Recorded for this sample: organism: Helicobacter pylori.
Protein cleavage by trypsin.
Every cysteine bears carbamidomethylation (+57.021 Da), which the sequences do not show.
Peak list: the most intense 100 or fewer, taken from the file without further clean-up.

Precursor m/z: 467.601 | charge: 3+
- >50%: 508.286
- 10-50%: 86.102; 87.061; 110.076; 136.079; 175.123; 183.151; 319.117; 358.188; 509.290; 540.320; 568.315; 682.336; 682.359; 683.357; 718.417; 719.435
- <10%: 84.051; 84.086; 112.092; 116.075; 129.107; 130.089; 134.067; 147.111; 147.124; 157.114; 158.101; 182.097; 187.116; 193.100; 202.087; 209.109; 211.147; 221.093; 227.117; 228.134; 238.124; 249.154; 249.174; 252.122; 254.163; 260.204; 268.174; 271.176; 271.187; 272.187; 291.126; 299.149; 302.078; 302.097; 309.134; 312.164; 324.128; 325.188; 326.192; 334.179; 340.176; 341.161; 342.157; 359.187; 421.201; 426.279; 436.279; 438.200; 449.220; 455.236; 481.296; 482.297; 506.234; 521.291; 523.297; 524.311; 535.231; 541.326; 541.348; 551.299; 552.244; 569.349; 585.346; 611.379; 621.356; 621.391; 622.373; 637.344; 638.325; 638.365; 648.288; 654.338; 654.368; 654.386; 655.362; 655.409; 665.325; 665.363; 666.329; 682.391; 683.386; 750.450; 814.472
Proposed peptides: {"NSRPINPLGYIR isolated at M+1": 0.90}
Elemental formula: C62H102N20O17
Monoisotopic mass: 1398.7732 Da
Cleavages seen: 8 of 11
Order not shown by the fragments: N1-S2, G9-I11
Ion assignments:
mz,ion
175.123,y1
508.286,y4
621.356,y5
718.417,y6
202.087,b2
358.188,b3
455.236,b4
568.315,b5
682.359,b6
271.176,y2-17
340.176,b3-18
341.161,b3-17
438.200,b4-17
551.299,b5-17
665.325,b6-17
540.320,a5
654.368,a6
325.188,internal PIN
334.179,internal LGY
359.187,b3 13C
509.290,y4 13C
541.326,a5 13C
655.362,a6 13C
666.329,b6-17 13C
683.357,b6 13C